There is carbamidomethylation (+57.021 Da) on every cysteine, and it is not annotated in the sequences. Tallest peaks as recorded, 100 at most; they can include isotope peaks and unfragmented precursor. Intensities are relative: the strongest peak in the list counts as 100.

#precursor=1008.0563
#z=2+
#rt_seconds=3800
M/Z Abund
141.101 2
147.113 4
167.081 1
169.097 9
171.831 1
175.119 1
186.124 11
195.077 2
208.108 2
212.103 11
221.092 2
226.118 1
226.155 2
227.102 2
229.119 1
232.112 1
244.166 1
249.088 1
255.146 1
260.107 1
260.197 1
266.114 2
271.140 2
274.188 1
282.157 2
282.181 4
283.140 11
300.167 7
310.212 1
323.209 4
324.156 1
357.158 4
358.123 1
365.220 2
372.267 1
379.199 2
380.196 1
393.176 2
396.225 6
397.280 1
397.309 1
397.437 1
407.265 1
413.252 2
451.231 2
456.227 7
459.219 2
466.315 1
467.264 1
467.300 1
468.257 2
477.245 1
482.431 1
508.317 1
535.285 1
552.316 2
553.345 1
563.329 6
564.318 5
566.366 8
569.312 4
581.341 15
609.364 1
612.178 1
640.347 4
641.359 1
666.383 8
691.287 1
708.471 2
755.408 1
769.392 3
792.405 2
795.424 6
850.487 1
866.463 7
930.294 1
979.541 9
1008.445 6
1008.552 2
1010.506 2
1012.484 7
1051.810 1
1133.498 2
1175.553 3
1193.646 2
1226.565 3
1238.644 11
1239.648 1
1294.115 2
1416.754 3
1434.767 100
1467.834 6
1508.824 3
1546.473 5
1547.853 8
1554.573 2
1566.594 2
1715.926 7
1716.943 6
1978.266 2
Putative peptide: GKNPALPVCVLAEGTTFLK - almost certain
PTMs: only the fixed ones
Elemental formula: C91H151N23O26S
Precursor error: +2.9 ppm
Explained intensity: 67%
Backbone bonds with an ion: 14 of 18
From protein: Hexokinase (FUT82_04650, A0A0B7GQK8)
Location: 385-403
Observed mass: 2014.098 Da
Fragment annotation: y1 at 147.113, y2 at 260.197, y3 at 407.265, y4 at 508.317, y5 at 609.364, y6 at 666.383, y7 at 795.424, y8 at 866.463, y9 at 979.541, y11 at 1238.644, y13 at 1434.767, y14 at 1547.853, b2 at 186.124, b3 at 300.167, b5 at 468.257, b6 at 581.341, y13-H2O at 1416.754, b2-NH3 at 169.097, b3-H2O at 282.157, b3-NH3 at 283.140, b4-NH3 at 380.196, b5-NH3 at 451.231, b6-H2O at 563.329, b6-NH3 at 564.318, a6 at 553.345, int NP at 212.103, int VC-CO at 232.112, int VC at 260.107, int PAL at 282.181, int LPV at 310.212, int PVC at 357.158, int NPAL at 396.225, int PVCV at 456.227, int PVCVL at 569.312, int PVCVLA at 640.347, y11 isotope at 1239.648

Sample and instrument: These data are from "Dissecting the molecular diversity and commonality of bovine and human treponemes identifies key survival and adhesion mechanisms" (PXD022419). Sample details: organism: Treponema phagedenis; material: cell pellet. Proteins were cut into peptides with trypsin. Acquisition was done on Q Exactive.